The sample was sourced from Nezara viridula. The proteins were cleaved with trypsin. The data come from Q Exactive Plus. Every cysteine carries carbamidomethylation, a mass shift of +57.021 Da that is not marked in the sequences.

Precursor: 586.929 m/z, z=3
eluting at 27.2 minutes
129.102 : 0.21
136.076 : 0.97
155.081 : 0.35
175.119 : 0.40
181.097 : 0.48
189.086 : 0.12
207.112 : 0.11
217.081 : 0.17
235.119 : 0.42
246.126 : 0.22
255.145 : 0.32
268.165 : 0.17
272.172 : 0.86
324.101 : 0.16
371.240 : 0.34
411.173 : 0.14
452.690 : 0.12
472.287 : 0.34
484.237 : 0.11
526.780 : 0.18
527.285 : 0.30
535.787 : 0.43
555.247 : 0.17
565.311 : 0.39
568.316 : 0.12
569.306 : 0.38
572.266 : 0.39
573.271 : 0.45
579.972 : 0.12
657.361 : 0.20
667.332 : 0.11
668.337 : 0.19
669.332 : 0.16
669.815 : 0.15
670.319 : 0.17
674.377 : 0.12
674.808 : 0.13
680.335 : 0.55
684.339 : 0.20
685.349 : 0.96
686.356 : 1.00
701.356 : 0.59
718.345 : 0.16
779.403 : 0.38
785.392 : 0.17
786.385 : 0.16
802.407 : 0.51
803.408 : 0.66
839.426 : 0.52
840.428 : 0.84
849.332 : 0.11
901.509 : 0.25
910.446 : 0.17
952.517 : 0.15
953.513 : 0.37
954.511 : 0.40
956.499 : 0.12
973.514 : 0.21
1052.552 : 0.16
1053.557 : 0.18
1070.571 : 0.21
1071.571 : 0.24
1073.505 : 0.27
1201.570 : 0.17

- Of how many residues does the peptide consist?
  A total of 13 residues.

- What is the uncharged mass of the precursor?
  M = (m/z − 1.00728) × 3 = 1757.765 Da.

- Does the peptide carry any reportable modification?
  No, nothing to report.

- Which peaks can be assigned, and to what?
  imm. Y 136.076, y1 175.119, b2 324.101, y4 565.311, y10²⁺ 669.815, y10²⁺+i 670.319, y5 680.335, y11²⁺ 718.345, y6 779.403, b6 849.332, y7 910.446, y8 1073.505, y9 1201.570

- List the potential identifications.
  YCPHQYMVDYQVR
Probability: 0.99
Alternative assignments: none in contention